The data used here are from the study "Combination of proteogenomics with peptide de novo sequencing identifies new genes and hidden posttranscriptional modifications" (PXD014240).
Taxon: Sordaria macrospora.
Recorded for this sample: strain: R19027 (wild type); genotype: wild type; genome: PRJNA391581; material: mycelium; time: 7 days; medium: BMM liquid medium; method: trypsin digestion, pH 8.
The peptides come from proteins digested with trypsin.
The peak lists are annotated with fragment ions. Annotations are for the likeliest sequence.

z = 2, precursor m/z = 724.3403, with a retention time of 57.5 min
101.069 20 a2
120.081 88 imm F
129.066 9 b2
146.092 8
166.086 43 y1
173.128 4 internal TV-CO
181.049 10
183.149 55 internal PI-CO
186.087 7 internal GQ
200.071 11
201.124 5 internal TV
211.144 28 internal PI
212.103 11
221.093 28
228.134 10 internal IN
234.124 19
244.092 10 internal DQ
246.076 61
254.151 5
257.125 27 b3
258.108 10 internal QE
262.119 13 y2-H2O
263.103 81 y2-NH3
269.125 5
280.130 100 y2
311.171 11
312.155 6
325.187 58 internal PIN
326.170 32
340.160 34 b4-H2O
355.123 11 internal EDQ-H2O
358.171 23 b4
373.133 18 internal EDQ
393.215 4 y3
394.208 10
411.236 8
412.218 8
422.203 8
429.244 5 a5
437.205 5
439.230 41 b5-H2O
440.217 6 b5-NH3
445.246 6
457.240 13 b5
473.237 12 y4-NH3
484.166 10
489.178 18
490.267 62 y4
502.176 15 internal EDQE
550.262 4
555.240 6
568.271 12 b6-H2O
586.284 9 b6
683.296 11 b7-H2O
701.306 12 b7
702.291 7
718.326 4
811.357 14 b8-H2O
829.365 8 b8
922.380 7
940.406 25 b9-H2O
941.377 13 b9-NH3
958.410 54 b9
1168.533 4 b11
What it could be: {"AGQTVEDQEPINF": "99%"}
Mods: none | Share of listed intensity explained: 76% | Cleavages seen: 11 of 12 | Protein match: Beta-glucosidase cel3A (SMACR_04515, A0A8S8ZR20) | Protein's organism: Sordaria macrospora | Peptide ends: one end was not made by the enzyme | Order taken from the database: A1-G2